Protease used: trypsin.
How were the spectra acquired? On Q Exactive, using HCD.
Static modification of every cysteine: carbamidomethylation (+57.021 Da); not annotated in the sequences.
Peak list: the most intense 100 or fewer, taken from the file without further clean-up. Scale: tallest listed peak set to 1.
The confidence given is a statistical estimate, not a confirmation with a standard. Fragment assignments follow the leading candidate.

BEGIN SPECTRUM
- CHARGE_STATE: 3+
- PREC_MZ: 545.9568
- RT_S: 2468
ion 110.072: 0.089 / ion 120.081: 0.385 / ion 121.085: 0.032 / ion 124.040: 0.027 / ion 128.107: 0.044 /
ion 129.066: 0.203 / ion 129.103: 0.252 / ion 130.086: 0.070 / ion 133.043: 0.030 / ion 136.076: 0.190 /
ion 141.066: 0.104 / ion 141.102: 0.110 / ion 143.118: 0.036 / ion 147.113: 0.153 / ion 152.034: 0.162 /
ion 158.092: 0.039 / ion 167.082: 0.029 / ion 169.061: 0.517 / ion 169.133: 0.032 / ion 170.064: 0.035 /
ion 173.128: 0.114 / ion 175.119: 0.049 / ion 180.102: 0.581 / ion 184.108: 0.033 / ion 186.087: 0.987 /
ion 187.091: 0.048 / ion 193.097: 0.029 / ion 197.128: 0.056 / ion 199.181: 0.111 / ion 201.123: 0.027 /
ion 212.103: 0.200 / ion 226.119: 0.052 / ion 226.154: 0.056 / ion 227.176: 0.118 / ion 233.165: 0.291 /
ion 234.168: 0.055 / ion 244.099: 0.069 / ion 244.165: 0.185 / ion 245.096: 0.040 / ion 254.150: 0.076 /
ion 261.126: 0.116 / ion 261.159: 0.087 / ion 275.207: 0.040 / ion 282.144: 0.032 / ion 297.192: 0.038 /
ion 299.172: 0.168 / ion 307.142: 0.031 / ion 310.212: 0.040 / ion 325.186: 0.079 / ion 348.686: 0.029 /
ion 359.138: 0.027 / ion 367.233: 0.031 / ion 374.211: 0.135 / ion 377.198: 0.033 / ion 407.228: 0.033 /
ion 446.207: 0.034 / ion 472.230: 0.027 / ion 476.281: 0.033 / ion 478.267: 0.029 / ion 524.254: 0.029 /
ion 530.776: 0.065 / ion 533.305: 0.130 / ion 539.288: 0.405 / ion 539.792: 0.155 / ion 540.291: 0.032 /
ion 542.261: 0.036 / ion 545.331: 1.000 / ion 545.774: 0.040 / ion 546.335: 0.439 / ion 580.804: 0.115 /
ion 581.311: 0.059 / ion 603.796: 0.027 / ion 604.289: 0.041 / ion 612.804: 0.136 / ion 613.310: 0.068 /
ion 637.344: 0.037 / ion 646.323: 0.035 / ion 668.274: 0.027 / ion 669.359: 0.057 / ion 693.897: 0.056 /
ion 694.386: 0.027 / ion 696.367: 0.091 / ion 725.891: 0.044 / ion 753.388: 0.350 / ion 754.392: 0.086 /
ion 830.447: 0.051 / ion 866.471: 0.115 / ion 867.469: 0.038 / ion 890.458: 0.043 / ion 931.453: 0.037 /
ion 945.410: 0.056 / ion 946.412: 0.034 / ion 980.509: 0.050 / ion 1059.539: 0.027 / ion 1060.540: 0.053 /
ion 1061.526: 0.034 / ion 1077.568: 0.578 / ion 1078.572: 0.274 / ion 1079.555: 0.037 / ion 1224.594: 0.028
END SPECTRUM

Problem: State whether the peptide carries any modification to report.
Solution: Reportable modification: yes; oxidation on M5.

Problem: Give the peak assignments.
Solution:
147.113,y1 +K
275.207,y2 +K
476.281,y4 +SN
533.305,y5 +G
696.367,y6 +Y
348.686,y6²⁺
753.388,y7 +G
377.198,y7²⁺
866.471,y8 +I
980.509,y9 +N
1077.568,y10 +P
539.288,y10²⁺
1224.594,y11 +M(+15.99)
612.804,y11²⁺
725.891,y13²⁺ +IL
186.087,b2 +GQ
299.172,b3 +I
129.103,y1-H2O
130.086,y1-NH3
1060.540,y10-NH3
530.776,y10-NH3²⁺
580.804,y11-CH4SO²⁺
603.796,y11-H2O²⁺
604.289,y11-NH3²⁺
169.061,b2-NH3
282.144,b3-NH3
542.261,b5-NH3
158.092,a2
184.108,internal-PN-CO
199.181,internal-IL-CO
212.103,internal-PN
227.176,internal-IL
245.096,internal-M(+15.99)P
261.126,internal-LM(+15.99)
325.186,internal-PNI
359.138,internal-M(+15.99)PN
374.211,internal-ILM(+15.99)
136.076,immonium Y
170.064,b2-NH3 13C
187.091,b2 13C
539.792,y10²⁺ 13C
540.291,y10²⁺ 13C2
581.311,y11-CH4SO²⁺ 13C
613.310,y11²⁺ 13C
754.392,y7 13C
867.469,y8 13C
1078.572,y10 13C

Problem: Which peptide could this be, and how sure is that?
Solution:
1) GQILM(+15.99)PNIGYGSNKK	secure

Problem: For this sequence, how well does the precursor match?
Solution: That is an error of +2.2 ppm, since the calculated m/z is 545.9556.

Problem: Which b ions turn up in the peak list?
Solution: b2 and b3.

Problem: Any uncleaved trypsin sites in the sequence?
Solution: 1: after K14.

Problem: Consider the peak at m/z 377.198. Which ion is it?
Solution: You are looking at y7²⁺ at m/z 377.198, which corresponds to the last 7 residues (GYGSNKK), charge 2+.